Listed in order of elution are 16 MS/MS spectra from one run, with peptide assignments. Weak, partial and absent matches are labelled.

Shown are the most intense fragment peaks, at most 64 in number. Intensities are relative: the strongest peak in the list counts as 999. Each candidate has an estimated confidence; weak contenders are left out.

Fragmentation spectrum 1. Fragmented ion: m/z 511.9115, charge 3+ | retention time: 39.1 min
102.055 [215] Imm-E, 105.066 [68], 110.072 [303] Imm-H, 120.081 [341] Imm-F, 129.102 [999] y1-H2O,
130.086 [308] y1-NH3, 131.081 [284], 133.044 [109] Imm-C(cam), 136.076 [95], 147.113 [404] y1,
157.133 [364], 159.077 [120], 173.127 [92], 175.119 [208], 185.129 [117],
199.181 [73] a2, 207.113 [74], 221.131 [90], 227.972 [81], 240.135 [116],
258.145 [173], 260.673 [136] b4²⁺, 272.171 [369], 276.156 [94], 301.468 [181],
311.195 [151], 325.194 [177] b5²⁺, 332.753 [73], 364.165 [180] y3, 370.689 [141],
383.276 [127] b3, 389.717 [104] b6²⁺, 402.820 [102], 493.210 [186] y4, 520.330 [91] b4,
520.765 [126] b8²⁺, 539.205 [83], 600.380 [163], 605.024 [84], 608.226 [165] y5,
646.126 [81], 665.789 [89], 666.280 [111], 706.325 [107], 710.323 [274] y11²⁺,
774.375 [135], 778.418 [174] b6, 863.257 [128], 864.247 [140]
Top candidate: ILRHEEFDEGC(+57.02)K via the M+1 peak
Estimated confidence: 99%
Modified residues: carbamidomethylation on C11 | Bond coverage: 9 of 11 | Order not fixed by the main ion series: L2-R3, G10-C11

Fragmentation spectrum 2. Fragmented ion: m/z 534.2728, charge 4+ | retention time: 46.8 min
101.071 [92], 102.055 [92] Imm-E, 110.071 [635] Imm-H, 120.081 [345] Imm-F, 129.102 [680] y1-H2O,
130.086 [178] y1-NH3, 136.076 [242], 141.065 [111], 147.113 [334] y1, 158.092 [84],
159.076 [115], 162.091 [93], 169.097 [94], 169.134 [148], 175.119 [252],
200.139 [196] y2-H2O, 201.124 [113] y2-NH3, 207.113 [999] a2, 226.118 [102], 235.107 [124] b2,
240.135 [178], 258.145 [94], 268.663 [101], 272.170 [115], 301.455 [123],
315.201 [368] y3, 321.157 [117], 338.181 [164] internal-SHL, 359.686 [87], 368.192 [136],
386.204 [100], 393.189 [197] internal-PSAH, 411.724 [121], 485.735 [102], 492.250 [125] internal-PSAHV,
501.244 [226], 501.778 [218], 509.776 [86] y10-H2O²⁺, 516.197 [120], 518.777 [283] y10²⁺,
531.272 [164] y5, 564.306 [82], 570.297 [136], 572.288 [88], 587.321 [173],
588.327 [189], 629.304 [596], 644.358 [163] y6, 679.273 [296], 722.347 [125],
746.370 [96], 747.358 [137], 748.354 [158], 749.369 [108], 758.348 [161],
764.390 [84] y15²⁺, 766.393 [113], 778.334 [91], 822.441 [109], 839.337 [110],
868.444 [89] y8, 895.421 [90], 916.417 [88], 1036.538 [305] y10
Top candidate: SFENKPSAHVPASHLSEPAK via the M+1 peak
Estimated confidence: 85%
Modified residues: none | Bond coverage: 8 of 19 | Order not fixed by the main ion series: S1-F2, E3-K5, P6-V10, P11-A12, S13-H14, S16-E17, P18-A19

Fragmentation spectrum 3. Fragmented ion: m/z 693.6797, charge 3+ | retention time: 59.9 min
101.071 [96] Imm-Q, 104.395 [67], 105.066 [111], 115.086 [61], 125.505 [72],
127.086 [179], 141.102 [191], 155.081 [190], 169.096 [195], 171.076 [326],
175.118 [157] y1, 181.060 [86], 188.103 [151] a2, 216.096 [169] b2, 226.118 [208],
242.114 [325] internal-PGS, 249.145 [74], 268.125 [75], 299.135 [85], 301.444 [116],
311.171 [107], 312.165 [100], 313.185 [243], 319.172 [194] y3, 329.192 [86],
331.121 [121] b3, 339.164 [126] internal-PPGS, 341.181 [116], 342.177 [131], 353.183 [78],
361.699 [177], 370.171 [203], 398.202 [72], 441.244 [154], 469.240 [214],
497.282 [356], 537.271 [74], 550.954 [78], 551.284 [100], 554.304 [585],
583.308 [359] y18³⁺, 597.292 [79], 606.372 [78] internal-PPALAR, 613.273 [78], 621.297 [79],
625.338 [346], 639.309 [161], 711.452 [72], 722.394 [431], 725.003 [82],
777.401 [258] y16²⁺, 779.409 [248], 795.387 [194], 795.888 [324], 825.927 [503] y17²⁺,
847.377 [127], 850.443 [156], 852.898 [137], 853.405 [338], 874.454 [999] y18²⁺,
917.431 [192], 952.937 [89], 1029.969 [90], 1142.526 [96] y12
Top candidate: SQDPPALARPPPGSSSVDGSR via the M+1 peak
Estimated confidence: 90%
Modified residues: none | Bond coverage: 7 of 20 | Order not fixed by the main ion series: S1-Q2, A6-R9, P10-D18, G19-S20

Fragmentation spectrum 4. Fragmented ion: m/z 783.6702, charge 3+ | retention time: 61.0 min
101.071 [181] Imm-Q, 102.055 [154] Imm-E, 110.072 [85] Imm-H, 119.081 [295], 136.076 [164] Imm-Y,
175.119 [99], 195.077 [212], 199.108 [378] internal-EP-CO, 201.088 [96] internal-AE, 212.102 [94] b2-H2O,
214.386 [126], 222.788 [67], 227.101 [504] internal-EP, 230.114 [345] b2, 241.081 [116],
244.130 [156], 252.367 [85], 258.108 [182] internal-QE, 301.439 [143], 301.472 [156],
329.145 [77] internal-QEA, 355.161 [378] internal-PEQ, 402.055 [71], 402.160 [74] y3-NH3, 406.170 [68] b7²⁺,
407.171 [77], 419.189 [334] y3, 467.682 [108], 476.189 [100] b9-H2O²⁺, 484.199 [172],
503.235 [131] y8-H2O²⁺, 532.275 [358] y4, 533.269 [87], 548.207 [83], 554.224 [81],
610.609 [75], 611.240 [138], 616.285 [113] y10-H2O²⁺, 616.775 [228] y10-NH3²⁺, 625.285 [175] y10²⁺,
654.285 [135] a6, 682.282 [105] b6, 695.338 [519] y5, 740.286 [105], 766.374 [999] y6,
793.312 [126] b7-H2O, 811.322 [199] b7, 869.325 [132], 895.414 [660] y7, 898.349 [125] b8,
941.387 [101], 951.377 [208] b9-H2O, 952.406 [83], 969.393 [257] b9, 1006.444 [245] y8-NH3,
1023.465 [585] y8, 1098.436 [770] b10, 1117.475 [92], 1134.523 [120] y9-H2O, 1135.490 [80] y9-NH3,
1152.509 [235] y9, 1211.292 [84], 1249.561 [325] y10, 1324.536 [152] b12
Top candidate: TQEEGHESAEPEQEAYLRED via the M+2 peak
Estimated confidence: 99%
Modified residues: none | Bond coverage: 13 of 19 | Order not fixed by the main ion series: T1-Q2, E3-H6, R18-D20

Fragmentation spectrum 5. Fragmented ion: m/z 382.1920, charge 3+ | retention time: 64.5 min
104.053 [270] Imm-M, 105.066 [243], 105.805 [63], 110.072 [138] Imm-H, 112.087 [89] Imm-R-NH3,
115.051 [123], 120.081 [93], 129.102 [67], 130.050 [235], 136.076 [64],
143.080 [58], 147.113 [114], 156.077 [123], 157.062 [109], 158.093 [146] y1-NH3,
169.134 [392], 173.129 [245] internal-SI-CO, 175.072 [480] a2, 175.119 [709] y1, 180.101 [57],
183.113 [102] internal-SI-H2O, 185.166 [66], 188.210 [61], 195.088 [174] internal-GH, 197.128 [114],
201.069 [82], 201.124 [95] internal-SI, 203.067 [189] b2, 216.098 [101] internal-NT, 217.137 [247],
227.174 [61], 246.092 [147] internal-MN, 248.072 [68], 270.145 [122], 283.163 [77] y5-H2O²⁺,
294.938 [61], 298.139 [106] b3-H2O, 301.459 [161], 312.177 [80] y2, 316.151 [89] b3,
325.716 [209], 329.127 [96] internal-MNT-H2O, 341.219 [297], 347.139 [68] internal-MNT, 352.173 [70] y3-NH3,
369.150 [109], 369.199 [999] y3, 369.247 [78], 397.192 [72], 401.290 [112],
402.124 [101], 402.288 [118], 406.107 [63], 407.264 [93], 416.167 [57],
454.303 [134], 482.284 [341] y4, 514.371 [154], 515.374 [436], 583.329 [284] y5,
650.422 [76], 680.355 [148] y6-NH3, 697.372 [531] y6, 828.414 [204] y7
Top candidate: DSIMNTIGHR via the M+1 peak
Estimated confidence: 99%
Modified residues: none | Bond coverage: 8 of 9 | Order not fixed by the main ion series: D1-S2

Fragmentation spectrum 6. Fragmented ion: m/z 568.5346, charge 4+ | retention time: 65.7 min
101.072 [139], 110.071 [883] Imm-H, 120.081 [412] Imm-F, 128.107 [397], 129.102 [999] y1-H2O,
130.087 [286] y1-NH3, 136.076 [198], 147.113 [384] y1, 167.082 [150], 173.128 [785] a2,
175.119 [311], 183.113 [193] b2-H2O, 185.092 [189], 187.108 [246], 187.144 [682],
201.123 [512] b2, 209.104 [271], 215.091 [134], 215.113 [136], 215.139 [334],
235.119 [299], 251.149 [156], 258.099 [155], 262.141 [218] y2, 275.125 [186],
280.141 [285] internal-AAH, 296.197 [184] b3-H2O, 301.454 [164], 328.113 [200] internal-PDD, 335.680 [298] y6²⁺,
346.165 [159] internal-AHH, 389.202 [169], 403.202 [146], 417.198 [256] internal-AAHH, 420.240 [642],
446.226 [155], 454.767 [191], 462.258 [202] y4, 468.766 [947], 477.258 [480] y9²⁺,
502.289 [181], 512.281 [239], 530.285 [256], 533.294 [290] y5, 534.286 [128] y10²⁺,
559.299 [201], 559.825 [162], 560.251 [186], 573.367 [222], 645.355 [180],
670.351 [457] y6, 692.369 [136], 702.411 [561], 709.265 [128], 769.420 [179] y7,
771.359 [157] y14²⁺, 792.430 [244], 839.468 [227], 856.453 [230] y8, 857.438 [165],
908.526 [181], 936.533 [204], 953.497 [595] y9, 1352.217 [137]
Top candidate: VTLAAHHPDDFNPSVHASLDK
Estimated confidence: 99%
Modified residues: none | Error: +0.6 ppm | Bond coverage: 11 of 20 | Order not fixed by the main ion series: V1-T2, L3-H7, P8-F11, S18-L19

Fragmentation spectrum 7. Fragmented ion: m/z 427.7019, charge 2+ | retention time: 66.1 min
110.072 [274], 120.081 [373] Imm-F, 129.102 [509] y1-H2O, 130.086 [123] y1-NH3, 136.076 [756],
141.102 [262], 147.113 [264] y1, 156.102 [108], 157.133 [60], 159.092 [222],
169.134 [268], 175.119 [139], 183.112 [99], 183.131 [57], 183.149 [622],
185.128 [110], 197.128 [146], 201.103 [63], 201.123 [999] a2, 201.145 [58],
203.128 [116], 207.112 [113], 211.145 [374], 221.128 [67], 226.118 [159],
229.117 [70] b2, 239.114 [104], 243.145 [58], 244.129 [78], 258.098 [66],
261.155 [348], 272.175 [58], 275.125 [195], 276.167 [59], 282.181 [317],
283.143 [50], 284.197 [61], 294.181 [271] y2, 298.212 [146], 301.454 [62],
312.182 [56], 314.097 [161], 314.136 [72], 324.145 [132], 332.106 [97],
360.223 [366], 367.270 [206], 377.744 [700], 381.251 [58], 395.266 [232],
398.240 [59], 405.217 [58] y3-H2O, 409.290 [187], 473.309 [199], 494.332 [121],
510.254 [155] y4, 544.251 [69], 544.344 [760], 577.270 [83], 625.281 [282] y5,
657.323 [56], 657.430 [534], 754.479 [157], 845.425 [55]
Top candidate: DIDSEFK via the M+1 peak
Estimated confidence: 50%

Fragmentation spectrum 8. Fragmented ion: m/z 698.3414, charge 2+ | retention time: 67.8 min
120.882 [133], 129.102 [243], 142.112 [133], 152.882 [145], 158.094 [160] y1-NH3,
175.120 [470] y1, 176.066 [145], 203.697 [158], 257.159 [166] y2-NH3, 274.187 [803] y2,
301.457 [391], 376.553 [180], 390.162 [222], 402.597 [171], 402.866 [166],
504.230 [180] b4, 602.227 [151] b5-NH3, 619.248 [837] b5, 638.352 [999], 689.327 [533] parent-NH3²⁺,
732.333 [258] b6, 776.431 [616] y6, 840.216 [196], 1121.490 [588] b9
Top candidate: RMSEDLPYEVR via the M+1 peak
Estimated confidence: 99%
Modified residues: none | Bond coverage: 5 of 10 | Order not fixed by the main ion series: R1-E4, P7-E9

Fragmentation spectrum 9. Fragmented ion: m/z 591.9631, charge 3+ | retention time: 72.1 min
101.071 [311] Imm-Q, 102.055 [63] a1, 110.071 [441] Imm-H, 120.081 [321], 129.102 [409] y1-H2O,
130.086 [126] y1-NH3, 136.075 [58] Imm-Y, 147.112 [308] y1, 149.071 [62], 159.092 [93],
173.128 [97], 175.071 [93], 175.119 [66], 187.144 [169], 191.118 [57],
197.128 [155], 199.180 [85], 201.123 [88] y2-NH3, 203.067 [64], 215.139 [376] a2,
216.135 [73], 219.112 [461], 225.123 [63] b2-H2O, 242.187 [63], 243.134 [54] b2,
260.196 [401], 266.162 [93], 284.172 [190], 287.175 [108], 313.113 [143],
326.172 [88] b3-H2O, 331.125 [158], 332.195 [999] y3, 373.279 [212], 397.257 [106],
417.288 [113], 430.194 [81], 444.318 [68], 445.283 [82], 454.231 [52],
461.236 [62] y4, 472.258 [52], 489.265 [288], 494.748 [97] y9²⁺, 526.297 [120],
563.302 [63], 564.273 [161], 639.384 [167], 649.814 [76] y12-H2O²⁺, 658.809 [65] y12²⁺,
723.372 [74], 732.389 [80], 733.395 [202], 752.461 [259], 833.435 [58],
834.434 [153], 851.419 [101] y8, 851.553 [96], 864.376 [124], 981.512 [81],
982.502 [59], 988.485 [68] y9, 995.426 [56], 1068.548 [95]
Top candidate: ELTLEQAHGYAVENAK via the M+1 peak
Estimated confidence: 90%
Modified residues: none | Bond coverage: 7 of 15 | Order not fixed by the main ion series: E1-L2, T3-L4, E5-A7, G9-V12, N14-A15

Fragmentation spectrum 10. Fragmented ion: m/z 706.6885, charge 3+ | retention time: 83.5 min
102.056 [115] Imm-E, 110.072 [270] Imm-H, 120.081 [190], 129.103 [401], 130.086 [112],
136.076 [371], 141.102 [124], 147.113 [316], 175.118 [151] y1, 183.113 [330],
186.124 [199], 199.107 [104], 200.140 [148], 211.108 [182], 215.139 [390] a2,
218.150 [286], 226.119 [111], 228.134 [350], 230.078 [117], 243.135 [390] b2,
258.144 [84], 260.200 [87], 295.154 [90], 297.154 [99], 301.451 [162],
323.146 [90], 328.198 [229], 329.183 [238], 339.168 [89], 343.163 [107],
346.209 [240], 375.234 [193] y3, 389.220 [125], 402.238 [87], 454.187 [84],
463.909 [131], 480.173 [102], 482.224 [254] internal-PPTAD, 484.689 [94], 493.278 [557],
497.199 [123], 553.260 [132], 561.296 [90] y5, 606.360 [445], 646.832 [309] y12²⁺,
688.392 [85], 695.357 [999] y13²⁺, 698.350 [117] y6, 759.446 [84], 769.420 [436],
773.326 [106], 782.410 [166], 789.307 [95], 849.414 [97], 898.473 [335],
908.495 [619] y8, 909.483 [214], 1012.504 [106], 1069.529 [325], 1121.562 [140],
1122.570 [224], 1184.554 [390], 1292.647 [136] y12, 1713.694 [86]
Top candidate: LEEPTSAPPTADPLHADSLR via the M+1 peak
Estimated confidence: 90%
Modified residues: none | Bond coverage: 8 of 19 | Order not fixed by the main ion series: L1-E2, E3-A7, P9-D12, P13-L14, A16-D17, S18-L19

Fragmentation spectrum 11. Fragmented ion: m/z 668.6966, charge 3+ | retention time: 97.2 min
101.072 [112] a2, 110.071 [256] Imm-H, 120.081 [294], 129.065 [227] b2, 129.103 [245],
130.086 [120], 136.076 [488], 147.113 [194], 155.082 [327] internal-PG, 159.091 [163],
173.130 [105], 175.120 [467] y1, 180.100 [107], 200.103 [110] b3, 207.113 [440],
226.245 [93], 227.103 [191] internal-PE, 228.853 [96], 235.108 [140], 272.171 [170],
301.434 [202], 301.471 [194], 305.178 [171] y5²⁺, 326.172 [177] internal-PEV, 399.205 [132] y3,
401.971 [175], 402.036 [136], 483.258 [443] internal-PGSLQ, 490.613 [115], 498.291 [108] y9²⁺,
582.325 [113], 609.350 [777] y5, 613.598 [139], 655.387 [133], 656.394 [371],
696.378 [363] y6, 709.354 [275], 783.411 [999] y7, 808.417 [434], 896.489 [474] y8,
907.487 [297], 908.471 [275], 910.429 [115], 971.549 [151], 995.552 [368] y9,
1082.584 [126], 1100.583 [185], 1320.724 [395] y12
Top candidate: AGAPGSLQPEVVLSSPLSHR via the M+2 peak
Estimated confidence: 99%
Modified residues: none | Bond coverage: 10 of 19 | Order not fixed by the main ion series: A1-G2, P4-Q8, P9-V11, P16-L17, S18-H19

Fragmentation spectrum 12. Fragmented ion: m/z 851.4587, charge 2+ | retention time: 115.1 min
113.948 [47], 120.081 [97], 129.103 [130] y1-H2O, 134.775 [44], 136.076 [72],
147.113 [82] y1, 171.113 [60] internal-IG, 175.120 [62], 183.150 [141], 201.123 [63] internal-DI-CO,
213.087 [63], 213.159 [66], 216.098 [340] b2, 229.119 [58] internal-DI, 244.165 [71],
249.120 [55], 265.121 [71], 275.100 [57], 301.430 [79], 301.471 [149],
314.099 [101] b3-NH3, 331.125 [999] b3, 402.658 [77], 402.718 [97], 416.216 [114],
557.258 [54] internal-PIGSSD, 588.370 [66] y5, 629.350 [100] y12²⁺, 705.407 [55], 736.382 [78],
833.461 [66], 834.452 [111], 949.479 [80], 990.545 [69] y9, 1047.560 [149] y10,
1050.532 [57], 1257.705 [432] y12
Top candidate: SQDIPIGSSDIINTLK via the M+1 peak
Estimated confidence: 90%
Modified residues: none | Bond coverage: 7 of 15 | Order not fixed by the main ion series: S1-Q2, P5-I6, S8-I11, I12-L15

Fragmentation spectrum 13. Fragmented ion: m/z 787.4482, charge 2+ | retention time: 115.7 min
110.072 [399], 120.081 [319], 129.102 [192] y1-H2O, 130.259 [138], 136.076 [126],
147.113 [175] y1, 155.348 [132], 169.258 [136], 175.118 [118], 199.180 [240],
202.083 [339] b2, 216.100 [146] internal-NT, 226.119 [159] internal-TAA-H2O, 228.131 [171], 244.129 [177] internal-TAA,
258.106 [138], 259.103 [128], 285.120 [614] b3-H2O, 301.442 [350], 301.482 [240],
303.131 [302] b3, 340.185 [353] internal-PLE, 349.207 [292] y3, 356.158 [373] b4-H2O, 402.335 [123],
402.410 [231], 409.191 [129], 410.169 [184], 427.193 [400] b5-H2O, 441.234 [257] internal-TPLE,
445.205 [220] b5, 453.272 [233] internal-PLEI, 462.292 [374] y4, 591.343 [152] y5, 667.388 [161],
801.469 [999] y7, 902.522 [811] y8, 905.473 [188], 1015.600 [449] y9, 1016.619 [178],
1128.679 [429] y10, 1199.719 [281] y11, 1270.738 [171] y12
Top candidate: SNTAALLTPLEITTK via the M+1 peak
Estimated confidence: 99%
Modified residues: none | Bond coverage: 11 of 14 | Order not fixed by the main ion series: S1-N2, P9-L10

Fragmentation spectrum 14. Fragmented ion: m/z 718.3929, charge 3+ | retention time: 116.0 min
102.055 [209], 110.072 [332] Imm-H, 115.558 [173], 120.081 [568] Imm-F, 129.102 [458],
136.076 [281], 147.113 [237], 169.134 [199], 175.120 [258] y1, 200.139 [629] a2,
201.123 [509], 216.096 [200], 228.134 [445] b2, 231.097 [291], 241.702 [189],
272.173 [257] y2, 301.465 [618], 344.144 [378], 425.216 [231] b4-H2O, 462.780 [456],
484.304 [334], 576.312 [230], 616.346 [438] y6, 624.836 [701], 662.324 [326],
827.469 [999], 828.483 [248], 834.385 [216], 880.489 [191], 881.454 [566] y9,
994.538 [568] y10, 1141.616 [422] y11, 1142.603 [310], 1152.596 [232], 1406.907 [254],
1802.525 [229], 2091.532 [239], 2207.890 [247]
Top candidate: NLNTVVAGGALFLGAHSSVAPR via the M+2 peak
Estimated confidence: 90%
Modified residues: none | Bond coverage: 7 of 21 | Order not fixed by the main ion series: N1-L2, N3-L11, G14-H16, S17-A20

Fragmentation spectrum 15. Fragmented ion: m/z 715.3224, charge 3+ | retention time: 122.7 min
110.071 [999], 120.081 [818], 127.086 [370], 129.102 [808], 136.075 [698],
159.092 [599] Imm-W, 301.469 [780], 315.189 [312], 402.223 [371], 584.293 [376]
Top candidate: KEEEDDDM(+15.99)KELETWAGSI via the M+3 peak
Estimated confidence: 40%

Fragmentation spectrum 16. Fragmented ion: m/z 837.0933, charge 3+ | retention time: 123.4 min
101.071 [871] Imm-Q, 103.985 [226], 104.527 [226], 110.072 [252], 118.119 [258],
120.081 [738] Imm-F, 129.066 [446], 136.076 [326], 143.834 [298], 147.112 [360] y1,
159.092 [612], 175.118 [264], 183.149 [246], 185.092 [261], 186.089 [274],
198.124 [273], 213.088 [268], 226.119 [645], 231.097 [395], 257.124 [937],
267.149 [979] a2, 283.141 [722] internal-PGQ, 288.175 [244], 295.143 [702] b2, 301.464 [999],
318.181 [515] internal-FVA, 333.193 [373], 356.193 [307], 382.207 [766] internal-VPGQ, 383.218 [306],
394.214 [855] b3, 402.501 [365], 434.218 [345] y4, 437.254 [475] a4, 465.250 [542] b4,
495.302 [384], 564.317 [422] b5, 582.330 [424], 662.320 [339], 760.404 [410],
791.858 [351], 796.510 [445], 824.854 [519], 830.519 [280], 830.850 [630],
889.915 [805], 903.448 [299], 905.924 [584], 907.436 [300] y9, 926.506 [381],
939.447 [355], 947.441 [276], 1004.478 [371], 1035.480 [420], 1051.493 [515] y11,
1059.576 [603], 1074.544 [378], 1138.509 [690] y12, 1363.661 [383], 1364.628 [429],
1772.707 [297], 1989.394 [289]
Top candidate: FFVAVPGQVISPQSGSSGTDLTADK via the M+1 peak
Estimated confidence: 85%
Modified residues: none | Bond coverage: 9 of 24 | Order not fixed by the main ion series: P6-Q13, G15-S16, S17-L21, T22-D24

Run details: Taxonomy: Sus scrofa domesticus. Digestion enzyme: trypsin. Instrument: Q Exactive HF (fragmentation by HCD).